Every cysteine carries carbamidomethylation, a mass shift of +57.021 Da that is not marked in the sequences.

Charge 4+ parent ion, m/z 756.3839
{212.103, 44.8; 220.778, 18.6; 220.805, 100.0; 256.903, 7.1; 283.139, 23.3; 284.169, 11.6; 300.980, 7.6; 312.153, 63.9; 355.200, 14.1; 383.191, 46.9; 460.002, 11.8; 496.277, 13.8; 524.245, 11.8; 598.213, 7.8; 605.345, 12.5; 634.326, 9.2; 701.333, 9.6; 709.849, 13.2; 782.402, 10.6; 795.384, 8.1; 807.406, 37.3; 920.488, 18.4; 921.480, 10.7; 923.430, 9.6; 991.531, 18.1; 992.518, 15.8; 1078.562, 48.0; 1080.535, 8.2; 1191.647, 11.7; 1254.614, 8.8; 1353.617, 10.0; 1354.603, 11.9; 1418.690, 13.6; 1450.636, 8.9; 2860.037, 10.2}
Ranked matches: {"(+26)-VADALTNAVAHVDDMPNALSALSDLHAHK": "toss-up, 40%"}
Neutral mass: 3021.506 Da
Fragment annotation: 284.169 -> y2 | 605.345 -> y5 | 807.406 -> y7 | 920.488 -> y8 | 991.531 -> y9 | 1078.562 -> y10 | 1191.647 -> y11 | 312.153 -> b3 | 383.191 -> b4 | 496.277 -> b5 | 782.402 -> b8 | 1418.690 -> b14 | 709.849 -> b14²⁺ | 701.333 -> b14-NH3²⁺ | 212.103 -> int(PN) | 283.139 -> int(PNA)

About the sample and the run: Proteins were cut into peptides with trypsin. Spectra from Q Exactive HF, fragmentation method HCD.